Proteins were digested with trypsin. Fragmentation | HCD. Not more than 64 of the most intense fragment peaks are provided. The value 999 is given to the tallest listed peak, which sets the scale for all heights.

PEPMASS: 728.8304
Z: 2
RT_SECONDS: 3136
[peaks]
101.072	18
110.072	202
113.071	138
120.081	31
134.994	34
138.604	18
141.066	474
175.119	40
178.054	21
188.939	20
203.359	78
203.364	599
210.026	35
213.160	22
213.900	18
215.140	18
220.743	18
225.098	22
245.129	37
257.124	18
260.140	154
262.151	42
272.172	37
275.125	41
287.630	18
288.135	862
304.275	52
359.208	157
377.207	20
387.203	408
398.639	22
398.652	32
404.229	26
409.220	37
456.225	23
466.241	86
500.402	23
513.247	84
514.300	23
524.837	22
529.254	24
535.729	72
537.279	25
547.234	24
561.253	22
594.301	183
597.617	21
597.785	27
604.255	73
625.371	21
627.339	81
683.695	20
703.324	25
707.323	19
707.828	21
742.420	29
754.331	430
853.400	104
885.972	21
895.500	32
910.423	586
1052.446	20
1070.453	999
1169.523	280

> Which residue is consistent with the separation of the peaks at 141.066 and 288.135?
That is a gap of 147.069, so it matches phenylalanine (F) (residue mass 147.068).

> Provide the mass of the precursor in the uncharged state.
That works out to 1455.646 Da: (m/z − 1.00728) × 2.

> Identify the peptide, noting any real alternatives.
(carb)-PFVC(cam)GVC(cam)GAGFSR - 99%

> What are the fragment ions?
y10+ at 1070.45 | b2+ at 288.14 | y9+ at 910.42 | b1+ at 141.07 | y7+ at 754.33 | b3+ at 387.20 | y11+ at 1169.52 | y6+ at 594.30 | a3+ at 359.21 | a2+ at 260.14 | a1+ at 113.07 | y8+ at 853.40 | y4+ at 466.24 | b5+ at 604.26 | y10++ at 535.73 | y2+ at 262.15 | y1+ at 175.12 | y3+ at 409.22 | F immonium at 120.08 | y5+ at 537.28 | b6+ at 703.32 | b4+ at 547.23 | y10-H2O+ at 1052.45

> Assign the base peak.
m/z 1070.453 is identified as y10+, representing the last 10 residues (CGVCGAGFSR), charge 1+.

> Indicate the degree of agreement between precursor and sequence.
The deviation from the calculated m/z of 728.8266 is +5.2 ppm.